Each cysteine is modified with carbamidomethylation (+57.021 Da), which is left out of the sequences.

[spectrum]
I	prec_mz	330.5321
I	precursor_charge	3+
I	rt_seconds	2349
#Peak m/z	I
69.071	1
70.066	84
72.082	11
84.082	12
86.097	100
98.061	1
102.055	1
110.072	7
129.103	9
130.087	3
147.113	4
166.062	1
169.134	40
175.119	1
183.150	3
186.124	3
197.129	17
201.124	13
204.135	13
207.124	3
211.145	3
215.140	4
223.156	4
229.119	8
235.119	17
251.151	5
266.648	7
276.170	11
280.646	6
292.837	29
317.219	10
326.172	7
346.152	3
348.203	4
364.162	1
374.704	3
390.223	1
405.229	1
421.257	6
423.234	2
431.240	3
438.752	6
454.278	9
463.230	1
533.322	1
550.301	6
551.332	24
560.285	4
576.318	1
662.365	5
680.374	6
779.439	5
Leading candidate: LPVEPHIGK
Chance of being right: 90%
Other possibilities: LPVEPHLGK (prob. 10%)
Mods: none | Chemical formula: C46H76N12O12 | Calculated mass: 988.5706 Da | Backbone bonds with an ion: 8 of 8 | Order taken from the database: none
Assignments (top candidate): 147.113 (y_1 +K), 204.135 (y_2 +G), 317.219 (y_3 +I), 454.278 (y_4 +H), 551.332 (y_5 +P), 276.170 (y_5++), 680.374 (y_6 +E), 779.439 (y_7 +V), 390.223 (y_7++), 438.752 (y_8++ +P), 292.837 (y_8+++), 211.145 (b_2 +LP), 129.103 (y_1-H2O), 130.087 (y_1-NH3), 186.124 (y_2-H2O), 662.365 (y_6-H2O), 183.150 (a_2), 169.134 (int. PV-CO), 197.129 (int. PV), 201.124 (int. VE-CO), 207.124 (int. PH-CO), 223.156 (int. HI-CO), 229.119 (int. VE), 235.119 (int. PH), 251.151 (int. HI), 326.172 (int. PVE), 346.152 (int. EPH-H2O), 348.203 (int. PHI), 364.162 (int. EPH), 405.229 (int. PHIG), 463.230 (int. VEPH), 560.285 (int. PVEPH), 70.066 (imm. P), 72.082 (imm. V), 84.082 (imm. K-NH3), 86.097 (imm. L/I), 102.055 (imm. E), 110.072 (imm. H)

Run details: Sampled organism(s): Homo sapiens. Method development for a DNA pull-down combined with on-bead digestion and dimethyl labeling or label-free LC-MS/MS quantification to identify transcription factors binding specific DNA motifs. Pull-down conditions (digestion, detergent, extract and DNA amounts) are optimised with an SP1 motif, then applied to GATA1, RUNX1 and SP1 motifs in K562 cells, primary foreskin fibroblasts and PBMCs, alongside deep nuclear proteomes of K562 and PBMCs. Conditions of this sample: treatment: SP1 motif DNA; method: label-free; reduction/alkylation: DTT and iodoacetamide. Proteins were subjected to digestion with trypsin. Note that fragmentation was by HCD.